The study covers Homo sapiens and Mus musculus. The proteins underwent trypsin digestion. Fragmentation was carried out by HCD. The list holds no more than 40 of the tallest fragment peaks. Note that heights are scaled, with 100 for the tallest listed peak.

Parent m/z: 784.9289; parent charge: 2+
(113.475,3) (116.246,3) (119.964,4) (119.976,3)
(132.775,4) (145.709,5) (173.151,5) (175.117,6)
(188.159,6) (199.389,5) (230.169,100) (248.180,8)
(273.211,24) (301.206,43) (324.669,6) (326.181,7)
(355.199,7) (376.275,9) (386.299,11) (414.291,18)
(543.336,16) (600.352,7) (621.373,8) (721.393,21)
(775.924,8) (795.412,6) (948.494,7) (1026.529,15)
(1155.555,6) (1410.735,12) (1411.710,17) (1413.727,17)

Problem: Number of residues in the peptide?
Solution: Number of residues: 12.

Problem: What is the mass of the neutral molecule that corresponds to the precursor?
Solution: 1567.843 Da, from (m/z − 1.00728) × 2.

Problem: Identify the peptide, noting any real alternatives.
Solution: (tmt)-AIEGSSSSSTGK(tmt)
Match confidence: 99%

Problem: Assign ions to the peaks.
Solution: 230.169 is whole tag, 273.211 is a1, 301.206 is b1, 376.275 is y1, 386.299 is a2, 414.291 is b2, 543.336 is b3, 600.352 is b4, 621.373 is y4, 775.924 is prec-H2O++, 948.494 is b8, 1026.529 is y9, 1155.555 is y10

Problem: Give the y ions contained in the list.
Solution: y1, y4, y9 and y10.

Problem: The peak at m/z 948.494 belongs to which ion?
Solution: The ion observed at m/z 948.494 is b8. It represents the first 8 residues (AIEGSSSS), charge 1+.